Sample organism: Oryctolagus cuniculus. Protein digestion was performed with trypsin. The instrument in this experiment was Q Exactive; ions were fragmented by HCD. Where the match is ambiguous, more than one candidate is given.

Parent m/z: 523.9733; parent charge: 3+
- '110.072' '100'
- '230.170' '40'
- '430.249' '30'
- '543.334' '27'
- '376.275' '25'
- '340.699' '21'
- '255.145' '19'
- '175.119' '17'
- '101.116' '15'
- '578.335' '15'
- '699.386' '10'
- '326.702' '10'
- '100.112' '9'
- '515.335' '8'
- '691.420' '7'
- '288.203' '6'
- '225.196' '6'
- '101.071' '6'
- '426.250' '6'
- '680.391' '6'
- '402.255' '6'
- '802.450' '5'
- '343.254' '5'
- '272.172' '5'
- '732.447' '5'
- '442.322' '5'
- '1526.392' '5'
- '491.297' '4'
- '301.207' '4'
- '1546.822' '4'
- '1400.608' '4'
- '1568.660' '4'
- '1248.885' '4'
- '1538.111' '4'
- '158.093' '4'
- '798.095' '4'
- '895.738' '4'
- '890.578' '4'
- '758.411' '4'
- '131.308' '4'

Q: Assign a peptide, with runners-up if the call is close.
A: [TMT6plex]-AEIHAQLSDK[TMT6plex] 0.99

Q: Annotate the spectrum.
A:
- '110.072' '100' immonium H
- '230.170' '40' tag ion
- '430.249' '30' b2
- '543.334' '27' b3
- '376.275' '25' y1
- '340.699' '21' b4^2+
- '255.145' '19' ?
- '175.119' '17' ?
- '101.116' '15' ?
- '578.335' '15' y3
- '699.386' '10' ?
- '326.702' '10' ?
- '100.112' '9' ?
- '515.335' '8' a3
- '691.420' '7' y4
- '288.203' '6' ?
- '225.196' '6' ?
- '101.071' '6' immonium Q
- '426.250' '6' ?
- '680.391' '6' b4
- '402.255' '6' a2
- '802.450' '5' y5-NH3
- '343.254' '5' ?
- '272.172' '5' ?
- '732.447' '5' ?
- '442.322' '5' ?
- '1526.392' '5' ?
- '491.297' '4' y2
- '301.207' '4' b1
- '1546.822' '4' ?
- '1400.608' '4' ?
- '1568.660' '4' ?
- '1248.885' '4' ?
- '1538.111' '4' ?
- '158.093' '4' ?
- '798.095' '4' ?
- '895.738' '4' ?
- '890.578' '4' ?
- '758.411' '4' ?
- '131.308' '4' ?

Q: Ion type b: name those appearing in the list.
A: b1, b2, b3 and b4.

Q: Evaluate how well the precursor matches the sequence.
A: The error is +3.4 ppm, given a calculated m/z of 523.9715.

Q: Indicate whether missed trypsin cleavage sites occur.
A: None present.